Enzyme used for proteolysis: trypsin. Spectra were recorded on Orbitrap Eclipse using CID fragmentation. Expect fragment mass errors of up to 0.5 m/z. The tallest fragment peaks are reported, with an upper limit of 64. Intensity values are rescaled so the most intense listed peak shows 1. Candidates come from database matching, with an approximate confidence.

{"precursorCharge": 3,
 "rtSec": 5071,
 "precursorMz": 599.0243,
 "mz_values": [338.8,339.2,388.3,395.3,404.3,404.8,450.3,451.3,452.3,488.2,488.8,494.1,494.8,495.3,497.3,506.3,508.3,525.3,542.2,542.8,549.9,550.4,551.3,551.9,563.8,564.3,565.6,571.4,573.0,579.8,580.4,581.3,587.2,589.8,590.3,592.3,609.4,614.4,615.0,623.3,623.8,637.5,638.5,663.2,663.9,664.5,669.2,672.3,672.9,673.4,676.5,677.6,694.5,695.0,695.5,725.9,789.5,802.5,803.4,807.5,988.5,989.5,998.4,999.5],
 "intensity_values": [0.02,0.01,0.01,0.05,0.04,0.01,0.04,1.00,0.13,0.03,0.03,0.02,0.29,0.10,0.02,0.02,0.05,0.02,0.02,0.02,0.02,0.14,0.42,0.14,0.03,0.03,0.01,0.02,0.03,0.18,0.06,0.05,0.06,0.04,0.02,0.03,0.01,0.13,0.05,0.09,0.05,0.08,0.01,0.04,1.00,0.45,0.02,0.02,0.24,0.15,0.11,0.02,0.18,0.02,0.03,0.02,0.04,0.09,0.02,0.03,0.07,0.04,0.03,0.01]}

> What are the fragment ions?
451.3 y1; 550.4 y2; 637.5 y3; 694.5 y4; 807.5 y5; 404.3 y5++; 592.3 b3; 802.5 b5; 988.5 b6; 494.8 b6++; 551.3 b7++; 579.8 b8++; 623.3 b9++; 672.9 b10++; 676.5 y4-H2O; 789.5 y5-H2O; 614.4 b9-H2O++; 663.9 b10-H2O++; 564.3 a3; 452.3 y1 iso1; 638.5 y3 iso1; 677.6 y4-H2O iso1; 803.4 b5 iso1; 989.5 b6 iso1

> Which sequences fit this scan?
{"[TMTpro]-TGEPLWLGSVK[TMTpro]": "firm, 99%"}